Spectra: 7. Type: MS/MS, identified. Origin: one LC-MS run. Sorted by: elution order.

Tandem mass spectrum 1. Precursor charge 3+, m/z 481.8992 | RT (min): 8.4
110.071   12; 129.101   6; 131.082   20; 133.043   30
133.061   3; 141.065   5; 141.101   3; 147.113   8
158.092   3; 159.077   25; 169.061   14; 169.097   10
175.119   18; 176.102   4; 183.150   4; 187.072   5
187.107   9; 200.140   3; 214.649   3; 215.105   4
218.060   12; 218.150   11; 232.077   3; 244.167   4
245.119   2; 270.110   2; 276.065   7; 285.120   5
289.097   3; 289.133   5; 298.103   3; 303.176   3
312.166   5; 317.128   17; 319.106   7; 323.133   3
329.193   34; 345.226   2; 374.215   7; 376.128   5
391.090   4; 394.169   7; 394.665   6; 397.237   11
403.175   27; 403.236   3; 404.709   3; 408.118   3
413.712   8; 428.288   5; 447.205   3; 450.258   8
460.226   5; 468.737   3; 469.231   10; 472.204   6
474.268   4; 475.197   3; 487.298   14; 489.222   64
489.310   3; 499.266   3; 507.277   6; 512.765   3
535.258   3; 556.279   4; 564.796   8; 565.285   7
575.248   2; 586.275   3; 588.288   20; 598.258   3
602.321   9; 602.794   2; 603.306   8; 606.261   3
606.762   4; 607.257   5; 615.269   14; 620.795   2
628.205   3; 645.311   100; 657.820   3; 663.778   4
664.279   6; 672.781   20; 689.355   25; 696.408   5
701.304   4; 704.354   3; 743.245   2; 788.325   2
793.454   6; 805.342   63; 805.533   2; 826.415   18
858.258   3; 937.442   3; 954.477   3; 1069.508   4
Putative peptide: EGEDNSNRNPIAK
Certainty: 0.90
Mods: none
Elemental formula: C57H94N20O24
Error: +0.5 ppm
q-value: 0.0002
Matched peaks: 129.10 -> y1-H2O | 147.11 -> y1 | 159.08 -> a2 | 169.06 -> b2-H2O | 187.07 -> b2 | 200.14 -> y2-H2O | 214.65 -> y4^2+ | 218.15 -> y2 | 298.10 -> b3-H2O | 428.29 -> y4 | 450.26 -> y8^2+ | 507.28 -> y9^2+ | 556.28 -> y10-NH3^2+ | 564.80 -> y10^2+ | 620.80 -> y11-NH3^2+ | 657.82 -> y12^2+
Probable second peptide in the scan: VDC[+57.0215]DQHSDIAQR (3+, m/z 481.88): 175.12 -> y1 | 215.11 -> b2 | 303.18 -> y2 | 374.22 -> y3 | 487.30 -> y4 | 689.36 -> y6 | 826.42 -> y7 | 954.48 -> y8 | 1069.51 -> y9

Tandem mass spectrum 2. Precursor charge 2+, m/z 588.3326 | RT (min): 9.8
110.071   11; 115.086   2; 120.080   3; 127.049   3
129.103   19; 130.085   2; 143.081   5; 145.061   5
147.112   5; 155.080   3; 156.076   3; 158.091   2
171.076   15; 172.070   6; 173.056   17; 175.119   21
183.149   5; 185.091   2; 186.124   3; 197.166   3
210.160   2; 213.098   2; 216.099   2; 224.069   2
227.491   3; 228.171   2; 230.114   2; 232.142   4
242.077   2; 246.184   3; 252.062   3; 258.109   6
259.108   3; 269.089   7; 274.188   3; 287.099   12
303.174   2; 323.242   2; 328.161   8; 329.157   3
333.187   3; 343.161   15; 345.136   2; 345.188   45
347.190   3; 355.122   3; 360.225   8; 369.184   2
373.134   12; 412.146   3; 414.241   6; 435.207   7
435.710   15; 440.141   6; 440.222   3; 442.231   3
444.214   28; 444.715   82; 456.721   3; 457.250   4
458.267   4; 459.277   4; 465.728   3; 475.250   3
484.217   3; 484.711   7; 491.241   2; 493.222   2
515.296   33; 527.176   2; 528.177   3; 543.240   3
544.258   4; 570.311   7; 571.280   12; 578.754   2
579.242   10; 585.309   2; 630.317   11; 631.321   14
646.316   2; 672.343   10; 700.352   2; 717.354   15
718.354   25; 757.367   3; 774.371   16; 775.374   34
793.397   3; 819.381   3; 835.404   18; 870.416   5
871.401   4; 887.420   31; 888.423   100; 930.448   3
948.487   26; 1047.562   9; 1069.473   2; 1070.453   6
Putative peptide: KVIYSQPNAR
Certainty: 0.90
Mods: none
Elemental formula: C52H86N16O15
Error: +4.1 ppm
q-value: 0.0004
Matched peaks: 158.09 -> y1-NH3 | 175.12 -> y1 | 210.16 -> b2-H2O | 228.17 -> b2 | 323.24 -> b3-H2O | 328.16 -> y6-NH3^2+ | 440.22 -> y4-NH3 | 457.25 -> y4 | 585.31 -> y5 | 672.34 -> y6 | 835.40 -> y7 | 948.49 -> y8 | 1047.56 -> y9

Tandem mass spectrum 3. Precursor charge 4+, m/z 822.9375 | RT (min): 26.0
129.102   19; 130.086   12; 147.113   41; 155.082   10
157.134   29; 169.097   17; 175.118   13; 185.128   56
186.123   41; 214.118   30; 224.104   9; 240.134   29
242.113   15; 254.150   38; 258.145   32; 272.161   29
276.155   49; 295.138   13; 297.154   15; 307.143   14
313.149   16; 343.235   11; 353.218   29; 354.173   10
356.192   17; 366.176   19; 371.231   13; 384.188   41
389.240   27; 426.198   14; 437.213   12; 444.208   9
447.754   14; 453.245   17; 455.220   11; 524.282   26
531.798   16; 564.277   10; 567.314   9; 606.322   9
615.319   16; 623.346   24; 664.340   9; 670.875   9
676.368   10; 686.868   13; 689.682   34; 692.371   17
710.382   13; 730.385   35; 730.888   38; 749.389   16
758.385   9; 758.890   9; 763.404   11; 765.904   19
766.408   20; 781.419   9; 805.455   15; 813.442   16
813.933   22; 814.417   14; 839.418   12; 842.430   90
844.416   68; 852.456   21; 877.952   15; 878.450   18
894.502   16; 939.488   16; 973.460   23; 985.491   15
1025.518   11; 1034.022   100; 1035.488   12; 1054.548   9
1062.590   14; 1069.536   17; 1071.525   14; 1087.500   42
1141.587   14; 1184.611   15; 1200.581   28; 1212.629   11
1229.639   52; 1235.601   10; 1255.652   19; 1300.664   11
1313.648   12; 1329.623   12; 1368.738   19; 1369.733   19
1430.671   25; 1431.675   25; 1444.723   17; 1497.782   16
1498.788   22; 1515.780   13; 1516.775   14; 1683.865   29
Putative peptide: LASVPAGGAVAVSAAPGSAAPAAGSAPAAAEEKKEEK
Certainty: 0.90
Mods: none
Elemental formula: C141H234N40O50
Error: +6.4 ppm
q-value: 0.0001
Matched peaks: 129.10 -> y1-H2O | 130.09 -> y1-NH3 | 147.11 -> y1 | 155.08 -> internal PG | 157.13 -> a2 | 169.10 -> internal PA | 185.13 -> b2 | 224.10 -> internal PGS-H2O | 240.13 -> internal AAP | 242.11 -> internal PGS | 254.15 -> b3-H2O | 258.15 -> y2-H2O | 272.16 -> b3 | 276.16 -> y2 | 297.15 -> internal AAPG | 313.15 -> internal APGS | 343.24 -> a4 | 353.22 -> b4-H2O | 371.23 -> b4 | 384.19 -> internal PGSAA | 453.25 -> internal PAGGAV | 606.32 -> y11-H2O^2+ | 615.32 -> y11^2+ | 689.68 -> y22^3+ | 749.39 -> y15-H2O^2+ | 758.39 -> y15^2+ | 758.89 -> y15^2+ iso1 | 805.46 -> b10-H2O | 842.43 -> y17^2+ | 877.95 -> y18^2+ | 878.45 -> y18^2+ iso1 | 894.50 -> b11 | 985.49 -> y21^2+ | 1025.52 -> y22-NH3^2+ | 1034.02 -> y22^2+ | 1062.59 -> b13-H2O | 1069.54 -> y23^2+ | 1229.64 -> y11 | 1300.66 -> y12 | 1444.72 -> y14 | 1498.79 -> b35-NH3^2+ | 1515.78 -> y15 | 1516.78 -> y15 iso1 | 1683.87 -> y17
Probable second peptide in the scan: NVTELNEPLSNEER (2+, m/z 822.40): 175.12 -> y1 | 214.12 -> b2 | 444.21 -> b4 | 844.42 -> y7 | 973.46 -> y8 | 1087.50 -> y9 | 1200.58 -> y10 | 1329.62 -> y11 | 1430.67 -> y12

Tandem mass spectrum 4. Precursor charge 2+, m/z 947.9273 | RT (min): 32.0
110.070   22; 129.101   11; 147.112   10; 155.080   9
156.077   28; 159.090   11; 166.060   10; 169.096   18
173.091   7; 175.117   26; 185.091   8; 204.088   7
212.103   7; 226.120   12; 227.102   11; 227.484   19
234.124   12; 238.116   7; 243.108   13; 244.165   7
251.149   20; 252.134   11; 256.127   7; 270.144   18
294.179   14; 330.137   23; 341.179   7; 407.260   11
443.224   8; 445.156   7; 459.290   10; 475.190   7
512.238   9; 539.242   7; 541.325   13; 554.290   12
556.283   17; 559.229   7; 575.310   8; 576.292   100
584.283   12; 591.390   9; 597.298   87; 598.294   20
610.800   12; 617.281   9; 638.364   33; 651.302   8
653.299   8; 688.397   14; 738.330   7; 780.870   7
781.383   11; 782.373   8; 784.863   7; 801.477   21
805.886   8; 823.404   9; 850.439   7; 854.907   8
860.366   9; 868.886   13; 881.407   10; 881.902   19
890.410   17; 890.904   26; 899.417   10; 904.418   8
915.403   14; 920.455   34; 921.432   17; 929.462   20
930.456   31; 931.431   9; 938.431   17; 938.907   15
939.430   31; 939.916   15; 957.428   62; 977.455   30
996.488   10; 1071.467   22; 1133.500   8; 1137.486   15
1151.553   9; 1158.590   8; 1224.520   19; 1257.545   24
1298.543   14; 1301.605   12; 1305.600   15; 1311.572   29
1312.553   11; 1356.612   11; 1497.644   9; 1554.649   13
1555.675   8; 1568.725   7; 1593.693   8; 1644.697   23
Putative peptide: IHC[+57.0215]NLWNPPNQC[+57.0215]WR
Certainty: 0.90
Mods: carbamidomethylation on C3 and carbamidomethylation on C12
Elemental formula: C83H119N27O21S2
Error: -6.1 ppm
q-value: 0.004
Matched peaks: 110.07 -> H immonium | 159.09 -> W immonium | 175.12 -> y1 | 251.15 -> b2 | 860.37 -> y6 | 957.43 -> y7 | 1071.47 -> y8 | 1257.55 -> y9 | 1356.61 -> b11-H2O | 1644.70 -> y12

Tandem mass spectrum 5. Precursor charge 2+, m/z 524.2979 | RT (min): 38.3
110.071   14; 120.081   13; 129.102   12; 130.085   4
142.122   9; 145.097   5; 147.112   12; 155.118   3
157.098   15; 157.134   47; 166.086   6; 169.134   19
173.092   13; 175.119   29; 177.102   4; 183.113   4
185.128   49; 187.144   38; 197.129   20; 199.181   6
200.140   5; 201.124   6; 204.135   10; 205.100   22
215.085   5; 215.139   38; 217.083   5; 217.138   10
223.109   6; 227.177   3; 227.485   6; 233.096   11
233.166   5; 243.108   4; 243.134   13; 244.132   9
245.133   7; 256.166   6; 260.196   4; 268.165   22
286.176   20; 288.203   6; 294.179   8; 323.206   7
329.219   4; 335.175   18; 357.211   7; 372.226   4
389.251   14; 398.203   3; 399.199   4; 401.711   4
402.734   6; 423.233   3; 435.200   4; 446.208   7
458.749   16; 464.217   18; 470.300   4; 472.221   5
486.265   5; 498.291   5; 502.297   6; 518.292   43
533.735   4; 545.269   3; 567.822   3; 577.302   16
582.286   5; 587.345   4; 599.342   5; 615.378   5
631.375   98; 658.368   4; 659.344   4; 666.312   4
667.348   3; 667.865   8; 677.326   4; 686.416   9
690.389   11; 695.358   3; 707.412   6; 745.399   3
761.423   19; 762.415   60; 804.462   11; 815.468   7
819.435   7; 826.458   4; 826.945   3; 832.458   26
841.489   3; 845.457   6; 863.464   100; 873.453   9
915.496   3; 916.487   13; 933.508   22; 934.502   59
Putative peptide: LATMLETLR
Certainty: 0.99
Mods: none
Elemental formula: C45H82N12O14S
Error: +1.7 ppm
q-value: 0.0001
Matched peaks: 145.10 -> internal AT-CO | 157.13 -> a2 | 173.09 -> internal AT | 175.12 -> y1 | 185.13 -> b2 | 187.14 -> internal TL-CO | 197.13 -> internal TL-H2O | 205.10 -> internal TM-CO | 215.09 -> internal TM-H2O | 215.14 -> internal TL | 217.14 -> internal ML-CO | 233.10 -> internal TM | 243.13 -> internal LE | 245.13 -> internal ML | 268.17 -> b3-H2O | 286.18 -> b3 | 288.20 -> y2 | 372.23 -> y3-NH3 | 389.25 -> y3 | 423.23 -> y7-H2O^2+ | 458.75 -> y8-H2O^2+ | 518.29 -> y4 | 631.38 -> y5 | 659.34 -> b6 | 762.42 -> y6 | 845.46 -> y7-H2O | 863.46 -> y7 | 916.49 -> y8-H2O | 934.50 -> y8
Probable second peptide in the scan: IKDLSTVEALQNLK (3+, m/z 524.64): 147.11 -> y1 | 260.20 -> y2 | 357.21 -> b3 | 470.30 -> b4 | 502.30 -> y4 | 615.38 -> y5 | 686.42 -> y6

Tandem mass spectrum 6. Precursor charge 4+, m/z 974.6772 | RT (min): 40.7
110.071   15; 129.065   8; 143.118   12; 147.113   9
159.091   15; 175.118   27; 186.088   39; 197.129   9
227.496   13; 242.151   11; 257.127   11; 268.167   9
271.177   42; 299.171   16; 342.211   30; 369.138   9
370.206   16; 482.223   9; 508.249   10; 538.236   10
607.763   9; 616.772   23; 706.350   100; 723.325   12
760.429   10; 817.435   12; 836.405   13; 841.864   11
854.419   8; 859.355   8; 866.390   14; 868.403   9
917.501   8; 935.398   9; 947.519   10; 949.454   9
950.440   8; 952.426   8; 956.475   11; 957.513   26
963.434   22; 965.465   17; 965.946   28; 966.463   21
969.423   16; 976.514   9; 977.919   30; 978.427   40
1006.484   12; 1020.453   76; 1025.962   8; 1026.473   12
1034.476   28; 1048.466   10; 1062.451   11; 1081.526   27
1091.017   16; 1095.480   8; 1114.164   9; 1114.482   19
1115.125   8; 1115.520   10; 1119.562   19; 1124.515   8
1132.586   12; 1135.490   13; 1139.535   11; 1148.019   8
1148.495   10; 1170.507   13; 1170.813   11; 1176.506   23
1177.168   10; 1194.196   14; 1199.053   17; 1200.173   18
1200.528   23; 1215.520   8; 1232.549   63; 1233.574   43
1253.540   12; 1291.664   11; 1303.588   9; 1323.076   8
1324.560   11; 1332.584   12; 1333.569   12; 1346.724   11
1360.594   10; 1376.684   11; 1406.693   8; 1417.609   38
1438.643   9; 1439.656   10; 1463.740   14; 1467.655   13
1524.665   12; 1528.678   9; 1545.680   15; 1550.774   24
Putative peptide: GAGLAWGVHDC[+57.0215]QSC[+57.0215]SELLGNTHQGGAPDGPC[+57.0215]PTGFER
Certainty: 0.99
Mods: carbamidomethylation on C11, carbamidomethylation on C14 and carbamidomethylation on C31
Elemental formula: C162H243N51O56S3
Error: -2.6 ppm
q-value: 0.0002
Matched peaks: 110.07 -> H immonium | 129.07 -> b2 | 159.09 -> W immonium | 175.12 -> y1 | 186.09 -> b3 | 242.15 -> internal AGL | 271.18 -> a4 | 299.17 -> b4 | 342.21 -> a5 | 370.21 -> b5 | 482.22 -> y8^2+ | 508.25 -> y4 | 607.76 -> y11-H2O^2+ | 616.77 -> y11^2+ | 706.35 -> y6 | 841.86 -> y16^2+ | 866.39 -> y7 | 963.43 -> y8 | 969.42 -> y19-NH3^2+ | 977.92 -> y19^2+ | 978.43 -> b29^3+ | 1020.45 -> y9 | 1025.96 -> y20-NH3^2+ | 1034.48 -> y20^2+ | 1048.47 -> b20-NH3^2+ | 1091.02 -> y21^2+ | 1114.16 -> y31^3+ | 1124.52 -> b11 | 1135.49 -> y10 | 1199.05 -> y23^2+ | 1215.52 -> y11-NH3 | 1232.55 -> y11 | 1303.59 -> y12 | 1332.58 -> b26^2+ | 1360.59 -> y13 | 1417.61 -> y14 | 1438.64 -> b28^2+ | 1528.68 -> y15-NH3 | 1545.68 -> y15

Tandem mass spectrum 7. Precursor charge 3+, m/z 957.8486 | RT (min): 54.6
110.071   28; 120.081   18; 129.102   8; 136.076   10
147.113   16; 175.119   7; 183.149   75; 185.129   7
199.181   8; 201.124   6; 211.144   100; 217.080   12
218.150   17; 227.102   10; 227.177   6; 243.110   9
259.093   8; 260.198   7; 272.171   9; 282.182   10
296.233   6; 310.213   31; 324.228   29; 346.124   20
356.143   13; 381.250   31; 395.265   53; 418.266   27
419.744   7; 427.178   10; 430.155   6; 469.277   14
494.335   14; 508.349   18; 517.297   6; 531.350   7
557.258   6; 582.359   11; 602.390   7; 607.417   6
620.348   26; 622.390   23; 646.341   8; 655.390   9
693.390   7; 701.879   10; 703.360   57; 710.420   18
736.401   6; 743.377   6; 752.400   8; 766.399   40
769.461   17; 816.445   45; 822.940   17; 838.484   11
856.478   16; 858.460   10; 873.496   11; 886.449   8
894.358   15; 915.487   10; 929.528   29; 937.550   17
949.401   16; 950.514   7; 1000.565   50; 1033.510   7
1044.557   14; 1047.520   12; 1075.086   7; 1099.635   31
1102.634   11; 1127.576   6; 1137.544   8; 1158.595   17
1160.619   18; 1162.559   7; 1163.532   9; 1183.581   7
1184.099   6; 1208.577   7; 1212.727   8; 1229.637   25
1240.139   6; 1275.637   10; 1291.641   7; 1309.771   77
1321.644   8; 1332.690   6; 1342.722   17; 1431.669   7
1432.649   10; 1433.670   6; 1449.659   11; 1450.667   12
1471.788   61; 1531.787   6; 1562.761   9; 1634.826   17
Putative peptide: LLNQLQYC[+57.0215]EETGIPLVAIIGEQELK
Certainty: 0.99
Mods: carbamidomethylation on C8
Elemental formula: C128H211N31O41S
Error: +4.9 ppm
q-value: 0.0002
Matched peaks: 129.10 -> y1-H2O | 136.08 -> Y immonium | 147.11 -> y1 | 199.18 -> a2 | 227.18 -> b2 | 260.20 -> y2 | 310.21 -> internal PLV | 324.23 -> internal IPL | 381.25 -> internal GIPL | 469.28 -> b4 | 494.34 -> internal PLVAI | 517.30 -> y4 | 582.36 -> b5 | 607.42 -> internal PLVAII | 646.34 -> y5 | 655.39 -> y12^2+ | 693.39 -> b6-NH3 | 703.36 -> y6 | 710.42 -> b6 | 816.45 -> y7 | 873.50 -> b7 | 929.53 -> y8 | 1000.57 -> y9 | 1033.51 -> b8 | 1099.64 -> y10 | 1162.56 -> b9 | 1212.73 -> y11 | 1309.77 -> y12 | 1431.67 -> b12-H2O | 1432.65 -> b12-NH3 | 1449.66 -> b12 | 1450.67 -> b12 iso1 | 1562.76 -> b13

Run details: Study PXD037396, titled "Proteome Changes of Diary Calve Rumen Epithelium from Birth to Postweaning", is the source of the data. The analysed material came from Bos taurus. Experimental condition: strain: Holstein; material: rumen epithelium. The digestion used trypsin. The peptide ions were fragmented by HCD; the mass spectrometer was Q Exactive HF.